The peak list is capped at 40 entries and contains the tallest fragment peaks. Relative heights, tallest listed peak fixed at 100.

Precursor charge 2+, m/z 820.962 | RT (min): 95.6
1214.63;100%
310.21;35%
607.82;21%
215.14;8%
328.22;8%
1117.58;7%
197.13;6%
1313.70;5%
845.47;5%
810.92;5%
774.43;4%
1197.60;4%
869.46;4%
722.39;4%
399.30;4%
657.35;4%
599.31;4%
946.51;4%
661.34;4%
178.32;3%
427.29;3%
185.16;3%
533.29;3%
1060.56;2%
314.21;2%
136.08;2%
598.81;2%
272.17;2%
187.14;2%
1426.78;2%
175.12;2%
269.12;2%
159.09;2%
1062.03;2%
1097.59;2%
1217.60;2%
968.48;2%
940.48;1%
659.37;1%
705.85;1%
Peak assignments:
* 175.12 = y1
* 187.14 = a2
* 197.13 = b2-18
* 215.14 = b2
* 269.12 = internal PGN
* 310.21 = b3-18
* 314.21 = internal TIV
* 328.22 = b3
* 399.30 = a4
* 427.29 = b4
* 533.29 = y4
* 598.81 = y11-18^2
* 599.31 = y11-17^2
* 607.82 = y11^2
* 657.35 = y12^2
* 661.34 = y5
* 774.43 = y6
* 845.47 = y7
* 946.51 = y8
* 1060.56 = y9
* 1117.58 = y10
* 1197.60 = y11-17
* 1214.63 = y11
* 1313.70 = y12
* 1426.78 = y13
Peptide candidates:
1. ITIVPGNTALQMQVR | confident
Molecular formula: C71H125N21O21S
Share of listed intensity explained: 87%

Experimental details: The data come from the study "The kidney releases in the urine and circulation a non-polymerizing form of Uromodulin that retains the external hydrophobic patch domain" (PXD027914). Sample conditions: organism: Homo sapiens; method: Orbitrap Fusion Lumos, trypsin digest, EThcD. Digested with trypsin. Peptide fragmentation: HCD.